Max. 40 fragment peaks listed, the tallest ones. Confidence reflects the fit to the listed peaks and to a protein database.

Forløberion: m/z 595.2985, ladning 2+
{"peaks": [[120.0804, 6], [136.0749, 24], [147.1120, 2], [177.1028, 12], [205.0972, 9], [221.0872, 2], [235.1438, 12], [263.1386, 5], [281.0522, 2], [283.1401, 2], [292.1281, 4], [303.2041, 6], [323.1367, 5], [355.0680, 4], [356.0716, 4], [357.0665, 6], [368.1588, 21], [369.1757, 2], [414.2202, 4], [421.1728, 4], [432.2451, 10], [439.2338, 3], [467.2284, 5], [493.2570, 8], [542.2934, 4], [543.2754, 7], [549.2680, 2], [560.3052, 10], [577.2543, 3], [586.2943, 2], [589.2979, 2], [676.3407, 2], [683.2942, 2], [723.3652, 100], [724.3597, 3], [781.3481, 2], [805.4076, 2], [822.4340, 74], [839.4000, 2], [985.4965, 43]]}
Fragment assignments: [(147.11, "y1"), (303.20, "y3"), (432.25, "y4"), (560.31, "y5"), (723.37, "y6"), (822.43, "y7"), (985.50, "y8"), (493.26, "y8 2+"), (205.10, "b2"), (368.16, "b3"), (467.23, "b4"), (542.29, "y5-H2O"), (543.28, "y5-NH3"), (805.41, "y7-NH3"), (177.10, "a2"), (439.23, "a4"), (586.29, "precursor-H2O 2+"), (235.14, "internal YV-CO"), (263.14, "internal YV"), (292.13, "internal YQ"), (421.17, "internal YQE"), (120.08, "imm. F"), (136.07, "imm. Y")]
Possible identities:
1. GFYVYQEGVK | 0.99
Modifications: none
Chemical formula: C57H80N12O16
Bonds covered: 7 of 9
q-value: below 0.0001
Precursor neutral mass: 1188.582 Da

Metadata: Taxon: Sus scrofa domesticus. Conditions of this sample: material: spermatozoa. Protease: trypsin. Spectra from TripleTOF 5600.